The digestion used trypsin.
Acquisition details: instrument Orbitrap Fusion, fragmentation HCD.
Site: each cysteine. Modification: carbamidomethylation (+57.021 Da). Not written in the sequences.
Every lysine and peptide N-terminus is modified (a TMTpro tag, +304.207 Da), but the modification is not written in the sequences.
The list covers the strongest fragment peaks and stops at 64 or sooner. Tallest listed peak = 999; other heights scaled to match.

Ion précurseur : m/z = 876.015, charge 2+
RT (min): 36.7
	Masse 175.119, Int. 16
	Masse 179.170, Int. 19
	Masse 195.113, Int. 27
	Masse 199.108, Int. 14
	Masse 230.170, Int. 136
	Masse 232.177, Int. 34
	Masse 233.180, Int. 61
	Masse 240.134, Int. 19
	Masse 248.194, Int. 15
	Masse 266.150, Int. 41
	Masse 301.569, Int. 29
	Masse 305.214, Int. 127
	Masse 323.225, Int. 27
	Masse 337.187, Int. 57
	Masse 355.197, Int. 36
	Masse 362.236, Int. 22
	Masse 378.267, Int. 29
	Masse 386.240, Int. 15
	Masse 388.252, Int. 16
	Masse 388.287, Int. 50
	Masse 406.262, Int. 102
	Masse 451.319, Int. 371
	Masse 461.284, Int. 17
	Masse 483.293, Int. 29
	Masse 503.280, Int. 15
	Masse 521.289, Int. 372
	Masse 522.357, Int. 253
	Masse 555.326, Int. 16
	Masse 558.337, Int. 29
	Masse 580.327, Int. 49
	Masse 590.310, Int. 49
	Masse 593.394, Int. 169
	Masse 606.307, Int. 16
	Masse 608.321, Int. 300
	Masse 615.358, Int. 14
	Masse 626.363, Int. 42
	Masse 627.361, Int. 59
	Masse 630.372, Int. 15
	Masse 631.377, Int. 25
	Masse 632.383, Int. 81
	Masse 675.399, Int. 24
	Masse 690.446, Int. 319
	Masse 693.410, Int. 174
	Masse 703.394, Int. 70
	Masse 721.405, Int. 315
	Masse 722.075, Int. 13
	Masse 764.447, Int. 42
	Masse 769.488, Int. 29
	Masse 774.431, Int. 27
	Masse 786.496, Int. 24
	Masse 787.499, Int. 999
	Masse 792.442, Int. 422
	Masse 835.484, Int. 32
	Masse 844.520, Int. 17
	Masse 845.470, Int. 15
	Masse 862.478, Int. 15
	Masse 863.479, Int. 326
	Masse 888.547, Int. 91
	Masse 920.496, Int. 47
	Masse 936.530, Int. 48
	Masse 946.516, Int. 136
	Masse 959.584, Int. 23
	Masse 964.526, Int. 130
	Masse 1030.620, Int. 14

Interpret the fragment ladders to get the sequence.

Precursor m/z 876.015, charge 2+, neutral mass 1750.015 Da.

y series from the C-terminal end, starting value H2O + H+ (19.018):
y1 451.319: +432.301 = K(+304.21)
y2 522.357: +71.038 = A
y3 593.394: +71.037 = A
y4 690.446: +97.052 = P
y5 787.499: +97.053 = P
y6 888.547: +101.048 = T
y7 959.584: +71.037 = A
y8 1030.620: +71.036 = A
MH+ - last y ion: 720.40 = a stretch of undetermined residues

b ions, from the N-terminus, starting at a proton (1.007):
b1 406.262: +405.255 = T with the terminal +304.21
b2 521.289: +115.027 = D
b3 608.321: +87.032 = S
b4 721.405: +113.084 = L/I
b5 792.442: +71.037 = A
b6 863.479: +71.037 = A
b7 964.526: +101.047 = T

We match the spectrum to TDSLAATPPAAK, calculated mass 1750.012 Da. The mass differences alone cannot distinguish L from I.

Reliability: very high
Ion assignments:
451.32	y1
522.36	y2
593.39	y3
690.45	y4
787.50	y5
888.55	y6
959.58	y7
1030.62	y8
406.26	b1
521.29	b2
608.32	b3
721.41	b4
792.44	b5
863.48	b6
964.53	b7
503.28	b2-H2O
590.31	b3-H2O
703.39	b4-H2O
774.43	b5-H2O
845.47	b6-H2O
946.52	b7-H2O
378.27	a1
580.33	a3
693.41	a4
764.45	a5
835.48	a6
936.53	a7
195.11	PP internal
199.11	TP internal
240.13	PAA internal
266.15	PPA internal
337.19	PPAA internal
305.21	cleaved tag